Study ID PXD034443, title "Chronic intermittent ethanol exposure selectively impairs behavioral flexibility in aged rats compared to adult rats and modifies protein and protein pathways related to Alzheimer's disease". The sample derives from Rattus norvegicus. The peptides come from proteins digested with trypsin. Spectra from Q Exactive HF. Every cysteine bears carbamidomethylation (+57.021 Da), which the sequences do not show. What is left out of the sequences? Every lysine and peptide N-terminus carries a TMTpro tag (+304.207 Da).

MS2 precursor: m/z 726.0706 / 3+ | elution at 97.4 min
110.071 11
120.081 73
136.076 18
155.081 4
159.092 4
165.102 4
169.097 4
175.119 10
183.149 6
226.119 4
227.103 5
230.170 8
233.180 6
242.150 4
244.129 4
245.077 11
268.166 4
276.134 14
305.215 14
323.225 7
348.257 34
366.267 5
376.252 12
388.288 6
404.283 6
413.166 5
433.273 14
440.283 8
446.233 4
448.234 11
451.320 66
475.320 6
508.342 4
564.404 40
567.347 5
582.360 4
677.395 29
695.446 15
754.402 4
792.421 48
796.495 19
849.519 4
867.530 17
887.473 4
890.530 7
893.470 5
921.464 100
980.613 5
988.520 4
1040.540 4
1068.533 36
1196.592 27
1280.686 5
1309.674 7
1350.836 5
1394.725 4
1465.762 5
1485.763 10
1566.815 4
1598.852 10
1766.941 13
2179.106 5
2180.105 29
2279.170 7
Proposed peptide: AGPFDEFQIATMLK
Est. probability: 0.99
Modifications: only the fixed ones; Chemical formula: C88[13C]14H160N18[15N]4O27S; Calculated mass: 2175.1895 Da; Precursor mass error: +0.2 ppm; Matched intensity: 69%; Bonds covered: 12 of 13; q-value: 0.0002; Observed mass: 2175.190 Da
Fragment ions:
451.320 → y1
564.404 → y2
695.446 → y3
796.495 → y4
867.530 → y5
980.613 → y6
376.252 → b1
433.273 → b2
677.395 → b4
792.421 → b5
921.464 → b6
1068.533 → b7
1196.592 → b8
1309.674 → b9
849.519 → y5-H2O
348.257 → a1
893.470 → a6
1040.540 → a7
155.081 → internal-GP
242.150 → internal-QI
245.077 → internal-DE
276.134 → internal-FQ
120.081 → immonium F
305.215 → intact tag